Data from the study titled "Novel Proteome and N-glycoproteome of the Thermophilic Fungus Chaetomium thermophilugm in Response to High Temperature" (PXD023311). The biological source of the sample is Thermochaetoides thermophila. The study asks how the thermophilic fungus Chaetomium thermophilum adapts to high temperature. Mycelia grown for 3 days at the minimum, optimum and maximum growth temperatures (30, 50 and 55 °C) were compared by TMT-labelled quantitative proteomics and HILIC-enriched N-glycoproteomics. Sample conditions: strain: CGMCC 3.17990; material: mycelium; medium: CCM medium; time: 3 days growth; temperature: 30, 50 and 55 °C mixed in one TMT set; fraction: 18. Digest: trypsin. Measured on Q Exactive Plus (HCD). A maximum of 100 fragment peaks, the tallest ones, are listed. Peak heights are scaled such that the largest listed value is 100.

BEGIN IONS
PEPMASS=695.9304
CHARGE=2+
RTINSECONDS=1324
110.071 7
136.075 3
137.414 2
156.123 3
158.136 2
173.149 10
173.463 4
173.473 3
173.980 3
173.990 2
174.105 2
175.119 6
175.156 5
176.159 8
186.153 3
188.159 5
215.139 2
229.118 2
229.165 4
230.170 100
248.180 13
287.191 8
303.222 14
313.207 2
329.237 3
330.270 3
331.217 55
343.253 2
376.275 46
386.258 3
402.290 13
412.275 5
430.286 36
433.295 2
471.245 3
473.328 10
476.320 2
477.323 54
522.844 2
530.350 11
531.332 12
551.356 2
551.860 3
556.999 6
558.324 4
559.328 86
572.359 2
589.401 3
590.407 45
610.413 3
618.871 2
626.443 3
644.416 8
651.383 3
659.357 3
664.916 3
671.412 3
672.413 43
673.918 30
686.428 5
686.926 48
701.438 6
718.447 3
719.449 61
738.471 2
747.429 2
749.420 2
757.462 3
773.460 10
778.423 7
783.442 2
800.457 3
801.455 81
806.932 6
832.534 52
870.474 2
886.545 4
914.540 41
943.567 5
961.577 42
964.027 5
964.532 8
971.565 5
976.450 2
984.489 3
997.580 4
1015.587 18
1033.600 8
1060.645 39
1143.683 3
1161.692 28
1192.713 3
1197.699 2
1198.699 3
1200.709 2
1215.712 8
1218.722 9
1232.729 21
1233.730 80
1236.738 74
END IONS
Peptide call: [TMT6plex]-TVEIEITK[TMT6plex] (very high)
Modified residues: a TMT 6/10/11-plex tag on the N-terminus and a TMT 6/10/11-plex tag on K8
Formula: C57[13C]8H113N11[15N]2O19
Mass error: -1.6 ppm
Backbone bonds with an ion: 7 of 7
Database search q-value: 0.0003
Protein match: Putative GTP binding protein (CTHT_0061230, G0SF92)
Location: 73-80
Order taken from the database: none
Fragment annotation: 215.139 [internal-IT], 229.118 [internal-VE], 230.170 [whole tag], 303.222 [a1], 331.217 [b1], 376.275 [y1], 402.290 [a2], 412.275 [b2-H2O], 430.286 [b2], 471.245 [internal-VEIE], 477.323 [y2], 531.332 [a3], 559.328 [b3], 590.407 [y3], 644.416 [a4], 672.413 [b4], 686.926 [p-H2O^2+], 701.438 [y4-H2O], 719.449 [y4], 773.460 [a5], 783.442 [b5-H2O], 801.455 [b5], 832.534 [y5], 886.545 [a6], 914.540 [b6], 943.567 [y6-H2O], 961.577 [y6], 997.580 [b7-H2O], 1015.587 [b7], 1060.645 [y7]